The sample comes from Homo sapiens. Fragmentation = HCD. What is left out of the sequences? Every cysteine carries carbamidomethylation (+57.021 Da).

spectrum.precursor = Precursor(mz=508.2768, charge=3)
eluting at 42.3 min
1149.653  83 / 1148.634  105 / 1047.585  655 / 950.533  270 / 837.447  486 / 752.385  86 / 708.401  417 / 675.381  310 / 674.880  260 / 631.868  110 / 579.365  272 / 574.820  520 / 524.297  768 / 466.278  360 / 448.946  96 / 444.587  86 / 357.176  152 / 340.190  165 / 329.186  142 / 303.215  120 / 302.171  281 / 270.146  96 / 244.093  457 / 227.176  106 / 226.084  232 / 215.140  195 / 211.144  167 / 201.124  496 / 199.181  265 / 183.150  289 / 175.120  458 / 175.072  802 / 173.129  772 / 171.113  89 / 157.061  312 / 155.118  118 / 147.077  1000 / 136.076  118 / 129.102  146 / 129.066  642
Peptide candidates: {"SSSITPLEELYKR": 0.99}
Modified residues: none
Formula: C67H111N17O23
Theoretical neutral mass: 1521.8039 Da
Precursor error: +3.1 ppm
Protein: Rab GDP dissociation inhibitor alpha (GDI1, P31150)
Precursor neutral mass: 1521.809 Da
Stretches of unproven order: S3-I4
Fragment matches: 136.076 (Y immonium); 147.077 (a2); 157.061 (b2-H2O); 173.129 (SI-CO internal); 175.072 (b2); 175.120 (y1); 183.150 (PL-CO internal); 201.124 (SI internal); 211.144 (PL internal); 215.140 (IT internal); 244.093 (b3-H2O); 302.171 (SIT internal); 303.215 (y2); 340.190 (PLE internal); 357.176 (b4-H2O); 466.278 (y3); 524.297 (y8++); 574.820 (y9++); 579.365 (y4); 674.880 (y11++); 675.381 (y11++ isotope); 708.401 (y5); 837.447 (y6); 950.533 (y7); 1047.585 (y8); 1148.634 (y9)